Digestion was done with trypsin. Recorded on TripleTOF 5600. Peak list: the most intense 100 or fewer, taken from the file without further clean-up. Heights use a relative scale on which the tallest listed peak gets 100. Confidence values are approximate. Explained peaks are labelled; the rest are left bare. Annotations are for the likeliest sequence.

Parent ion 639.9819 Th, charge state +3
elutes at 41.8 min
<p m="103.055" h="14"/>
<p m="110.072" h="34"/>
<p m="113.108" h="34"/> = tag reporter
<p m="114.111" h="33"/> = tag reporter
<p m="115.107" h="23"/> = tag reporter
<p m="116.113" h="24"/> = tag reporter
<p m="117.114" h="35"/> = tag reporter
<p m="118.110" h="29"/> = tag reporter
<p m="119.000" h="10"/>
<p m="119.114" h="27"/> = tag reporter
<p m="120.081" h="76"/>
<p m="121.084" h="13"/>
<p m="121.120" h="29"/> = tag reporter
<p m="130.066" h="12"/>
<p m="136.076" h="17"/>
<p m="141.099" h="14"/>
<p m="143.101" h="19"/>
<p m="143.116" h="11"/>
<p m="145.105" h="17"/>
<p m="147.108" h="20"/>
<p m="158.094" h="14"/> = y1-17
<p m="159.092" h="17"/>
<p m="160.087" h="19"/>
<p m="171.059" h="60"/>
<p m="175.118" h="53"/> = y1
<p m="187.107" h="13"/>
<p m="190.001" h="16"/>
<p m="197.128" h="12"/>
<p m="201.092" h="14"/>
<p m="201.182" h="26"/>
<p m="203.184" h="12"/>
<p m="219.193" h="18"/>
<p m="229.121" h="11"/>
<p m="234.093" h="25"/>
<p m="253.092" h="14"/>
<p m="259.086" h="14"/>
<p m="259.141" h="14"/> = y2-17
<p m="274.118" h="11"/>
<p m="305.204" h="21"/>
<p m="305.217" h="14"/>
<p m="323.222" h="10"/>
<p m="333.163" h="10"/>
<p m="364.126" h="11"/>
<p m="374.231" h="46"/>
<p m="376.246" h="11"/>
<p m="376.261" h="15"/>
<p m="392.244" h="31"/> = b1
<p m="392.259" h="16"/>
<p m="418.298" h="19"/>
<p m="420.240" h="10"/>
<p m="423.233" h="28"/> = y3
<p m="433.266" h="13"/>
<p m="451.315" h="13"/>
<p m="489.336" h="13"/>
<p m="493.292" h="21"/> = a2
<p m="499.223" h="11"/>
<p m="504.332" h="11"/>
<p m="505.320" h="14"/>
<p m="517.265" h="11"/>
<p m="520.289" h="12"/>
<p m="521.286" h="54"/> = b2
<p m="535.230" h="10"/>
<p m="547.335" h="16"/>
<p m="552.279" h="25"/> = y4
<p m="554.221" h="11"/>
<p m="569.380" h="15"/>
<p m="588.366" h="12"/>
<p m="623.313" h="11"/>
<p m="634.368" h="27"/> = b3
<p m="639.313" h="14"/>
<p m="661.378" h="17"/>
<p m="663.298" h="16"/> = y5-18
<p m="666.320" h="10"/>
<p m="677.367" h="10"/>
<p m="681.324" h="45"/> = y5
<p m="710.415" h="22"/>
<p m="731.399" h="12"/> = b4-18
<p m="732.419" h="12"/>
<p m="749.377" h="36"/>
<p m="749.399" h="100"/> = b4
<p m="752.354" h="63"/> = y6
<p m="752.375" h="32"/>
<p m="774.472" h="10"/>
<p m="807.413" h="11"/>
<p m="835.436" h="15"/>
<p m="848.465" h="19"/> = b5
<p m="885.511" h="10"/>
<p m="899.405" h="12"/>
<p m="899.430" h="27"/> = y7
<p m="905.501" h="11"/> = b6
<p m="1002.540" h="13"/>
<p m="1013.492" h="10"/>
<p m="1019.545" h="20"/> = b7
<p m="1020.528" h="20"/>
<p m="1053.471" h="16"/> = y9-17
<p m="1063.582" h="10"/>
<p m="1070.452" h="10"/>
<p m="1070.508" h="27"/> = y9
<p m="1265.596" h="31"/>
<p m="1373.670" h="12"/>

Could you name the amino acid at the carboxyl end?
Arginine, written R.

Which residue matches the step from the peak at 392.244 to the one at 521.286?
Measured gap 129.042 versus residue mass 129.043: a match to glutamate (E).

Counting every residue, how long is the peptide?
14 residues long.

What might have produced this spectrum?
(itraq8)-SELDVGNFAEEFTR 99%

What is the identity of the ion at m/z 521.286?
Ion b2 is the peak at m/z 521.286: the first 2 residues (SE), charge 1+.

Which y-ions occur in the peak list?
y1, y3, y4, y5, y6, y7 and y9.

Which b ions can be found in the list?
b1, b2, b3, b4, b5, b6 and b7.